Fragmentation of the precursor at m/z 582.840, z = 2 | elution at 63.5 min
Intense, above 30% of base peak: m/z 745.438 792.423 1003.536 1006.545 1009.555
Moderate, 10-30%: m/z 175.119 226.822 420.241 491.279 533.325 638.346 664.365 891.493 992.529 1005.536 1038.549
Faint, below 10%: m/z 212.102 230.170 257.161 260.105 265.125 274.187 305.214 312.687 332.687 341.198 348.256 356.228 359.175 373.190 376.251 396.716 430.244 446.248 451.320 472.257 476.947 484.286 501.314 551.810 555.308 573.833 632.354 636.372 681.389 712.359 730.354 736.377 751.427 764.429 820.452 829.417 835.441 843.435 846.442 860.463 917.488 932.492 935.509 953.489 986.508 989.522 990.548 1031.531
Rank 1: (tmtpro)-DLMQVVR, 99%
Theoretical neutral mass: 1163.6657 Da | Matched intensity: 37% | Bond coverage: 6 of 6 | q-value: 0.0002 | Precursor neutral mass: 1163.665 Da
Peak identities: 175.119 is y1, 257.161 is y2-17, 274.187 is y2, 305.214 is cleaved tag, 356.228 is y3-17, 359.175 is int. MQV, 373.190 is int. LMQ, 420.241 is b1, 472.257 is int. LMQV, 484.286 is y4-17, 501.314 is y4, 533.325 is b2, 573.833 is precursor-18(2+), 632.354 is y5, 636.372 is a3, 664.365 is b3, 745.438 is y6, 764.429 is a4, 792.423 is b4, 891.493 is b5

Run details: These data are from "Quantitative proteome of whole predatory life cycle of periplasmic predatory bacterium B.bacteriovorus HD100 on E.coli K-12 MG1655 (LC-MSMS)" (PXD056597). The sample was obtained from Bdellovibrio bacteriovorus HD100. Conditions of this sample: strain: HD100 and K-12 MG1655; material: cell pellet; genotype: wild type; medium: Ca/HEPES buffer. The digest was prepared with trypsin. MS instrument: Orbitrap Fusion Lumos.